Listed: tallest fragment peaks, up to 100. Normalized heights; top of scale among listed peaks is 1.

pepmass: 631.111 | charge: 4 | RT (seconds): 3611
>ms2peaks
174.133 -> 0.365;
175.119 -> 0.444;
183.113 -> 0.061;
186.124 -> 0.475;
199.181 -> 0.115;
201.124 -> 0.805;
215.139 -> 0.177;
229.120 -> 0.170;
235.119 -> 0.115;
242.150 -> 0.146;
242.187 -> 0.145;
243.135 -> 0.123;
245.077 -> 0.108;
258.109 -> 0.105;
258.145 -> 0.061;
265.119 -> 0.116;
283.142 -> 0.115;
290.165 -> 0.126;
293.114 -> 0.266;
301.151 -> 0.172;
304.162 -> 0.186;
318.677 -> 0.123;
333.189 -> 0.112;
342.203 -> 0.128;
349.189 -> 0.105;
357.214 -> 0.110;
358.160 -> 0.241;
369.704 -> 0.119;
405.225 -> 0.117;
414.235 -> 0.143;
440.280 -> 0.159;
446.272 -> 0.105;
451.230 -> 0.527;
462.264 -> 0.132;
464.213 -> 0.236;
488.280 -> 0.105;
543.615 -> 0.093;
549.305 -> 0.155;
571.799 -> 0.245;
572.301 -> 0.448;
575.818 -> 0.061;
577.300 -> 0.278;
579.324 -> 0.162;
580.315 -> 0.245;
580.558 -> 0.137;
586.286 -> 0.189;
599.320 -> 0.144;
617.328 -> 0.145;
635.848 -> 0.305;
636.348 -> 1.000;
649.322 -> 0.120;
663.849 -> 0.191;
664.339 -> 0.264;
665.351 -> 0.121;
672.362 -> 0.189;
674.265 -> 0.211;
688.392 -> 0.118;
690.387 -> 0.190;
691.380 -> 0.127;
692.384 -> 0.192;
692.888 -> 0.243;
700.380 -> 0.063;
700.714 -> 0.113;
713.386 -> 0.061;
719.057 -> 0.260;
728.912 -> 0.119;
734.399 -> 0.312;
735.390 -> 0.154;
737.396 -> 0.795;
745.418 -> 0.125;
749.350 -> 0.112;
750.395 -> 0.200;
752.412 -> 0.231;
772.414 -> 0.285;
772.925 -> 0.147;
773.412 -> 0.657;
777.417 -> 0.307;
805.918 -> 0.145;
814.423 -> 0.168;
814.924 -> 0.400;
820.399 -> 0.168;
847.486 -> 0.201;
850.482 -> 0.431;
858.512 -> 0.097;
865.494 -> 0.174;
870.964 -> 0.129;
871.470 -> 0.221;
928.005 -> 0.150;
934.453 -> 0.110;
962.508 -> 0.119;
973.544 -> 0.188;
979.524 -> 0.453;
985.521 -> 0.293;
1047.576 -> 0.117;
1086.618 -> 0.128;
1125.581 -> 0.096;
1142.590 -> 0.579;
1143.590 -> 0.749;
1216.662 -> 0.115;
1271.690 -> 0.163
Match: IPHAVFSLLSLQELDLKENNLK (prob. 0.90)
Modifications: none | Molecular formula: C115H189N29O34 | Monoisotopic mass: 2520.3952 Da | Bond coverage: 12 of 21 | Observed mass: 2520.415 Da | Order not fixed by the main ion series: I1-F6, Q12-E13, N19-K22
Peak identities:
  488.280 y4
  617.328 y5
  745.418 y6
  858.512 y7
  973.544 y8
  1086.618 y9
  672.362 y11^2+
  728.912 y12^2+
  772.414 y13^2+
  333.189 b6^2+
  752.412 b7
  865.494 b8
  242.187 y2-18
  357.214 y3-17
  599.320 y5-18
  663.849 y11-17^2+
  734.399 b7-18
  847.486 b8-18

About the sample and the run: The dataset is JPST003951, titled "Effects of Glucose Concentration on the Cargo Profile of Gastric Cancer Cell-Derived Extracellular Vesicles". The sample was obtained from Mus musculus. The sample was digested using trypsin. The measurements were made on Q Exactive.